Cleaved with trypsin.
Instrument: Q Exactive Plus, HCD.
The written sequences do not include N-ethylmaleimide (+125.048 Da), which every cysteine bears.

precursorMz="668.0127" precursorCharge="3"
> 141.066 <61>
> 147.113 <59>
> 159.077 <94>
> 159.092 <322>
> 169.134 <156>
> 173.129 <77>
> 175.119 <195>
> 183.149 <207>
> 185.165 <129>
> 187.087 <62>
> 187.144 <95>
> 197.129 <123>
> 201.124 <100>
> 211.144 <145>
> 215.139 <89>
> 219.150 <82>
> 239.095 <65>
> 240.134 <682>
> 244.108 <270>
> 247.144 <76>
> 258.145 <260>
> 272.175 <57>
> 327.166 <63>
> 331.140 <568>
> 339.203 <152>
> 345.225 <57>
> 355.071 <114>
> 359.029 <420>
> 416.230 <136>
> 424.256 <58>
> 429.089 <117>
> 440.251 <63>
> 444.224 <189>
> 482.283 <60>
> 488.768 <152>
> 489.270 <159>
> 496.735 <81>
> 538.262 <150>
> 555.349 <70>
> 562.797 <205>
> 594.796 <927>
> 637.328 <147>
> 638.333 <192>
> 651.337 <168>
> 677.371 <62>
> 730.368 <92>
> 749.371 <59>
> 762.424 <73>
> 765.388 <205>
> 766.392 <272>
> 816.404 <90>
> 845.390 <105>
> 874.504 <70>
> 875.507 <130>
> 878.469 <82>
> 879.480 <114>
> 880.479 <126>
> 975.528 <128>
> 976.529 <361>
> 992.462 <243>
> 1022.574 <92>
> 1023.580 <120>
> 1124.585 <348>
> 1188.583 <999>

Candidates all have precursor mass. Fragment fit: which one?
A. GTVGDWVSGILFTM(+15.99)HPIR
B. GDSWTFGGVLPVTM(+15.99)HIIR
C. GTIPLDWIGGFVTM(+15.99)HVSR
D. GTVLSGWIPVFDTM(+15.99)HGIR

D, namely GTVLSGWIPVFDTM(+15.99)HGIR.

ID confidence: 0.99
Marked peaks:
- 141.066: b2-H2O
- 159.077: b2
- 159.092: imm W
- 175.119: y1
- 240.134: b3-H2O
- 258.145: b3
- 331.140: SGW internal
- 345.225: y3
- 440.251: b5-H2O
- 444.224: LSGW internal
- 482.283: y4
- 496.735: y8++
- 562.797: y10-CH4SO++
- 594.796: y10++
- 651.337: y11++
- 730.368: y6
- 816.404: y14++
- 845.390: y7
- 992.462: y8
- 1124.585: y10-CH4SO
- 1188.583: y10